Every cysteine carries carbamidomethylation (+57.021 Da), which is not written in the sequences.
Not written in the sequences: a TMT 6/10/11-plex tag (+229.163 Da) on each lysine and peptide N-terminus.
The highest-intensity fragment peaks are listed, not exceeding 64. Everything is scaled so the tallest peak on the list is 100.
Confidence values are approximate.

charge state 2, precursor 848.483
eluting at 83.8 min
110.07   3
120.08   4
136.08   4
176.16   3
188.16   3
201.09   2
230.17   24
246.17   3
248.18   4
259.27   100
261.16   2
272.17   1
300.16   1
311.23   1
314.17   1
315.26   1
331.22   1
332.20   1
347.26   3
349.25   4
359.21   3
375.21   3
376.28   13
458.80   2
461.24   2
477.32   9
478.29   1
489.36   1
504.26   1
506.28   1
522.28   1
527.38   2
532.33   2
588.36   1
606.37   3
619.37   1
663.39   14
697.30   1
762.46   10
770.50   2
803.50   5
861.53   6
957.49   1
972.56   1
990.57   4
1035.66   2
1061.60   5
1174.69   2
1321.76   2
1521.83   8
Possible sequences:
#1 IEYILQ(+0.98)DSGAK: low
#2 EKSGTETEK: very low
The evidence is split between these peptides.
Precursor neutral mass: 1694.951 Da
Matched peaks for the first candidate: [(376.28, "y1"), (1061.60, "y8"), (861.53, "b5"), (990.57, "b6"), (972.56, "b6-18"), (315.26, "a1"), (136.08, "imm. Y"), (230.17, "intact tag")]

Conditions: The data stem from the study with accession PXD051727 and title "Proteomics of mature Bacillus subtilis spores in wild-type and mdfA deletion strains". Sample species: Bacillus subtilis PY79. Experimental condition: strain: PY79; material: mature spores; extract: high pH reversed-phase peptide fraction; fraction: 4. Digestion: trypsin. Acquisition was done on Orbitrap Fusion.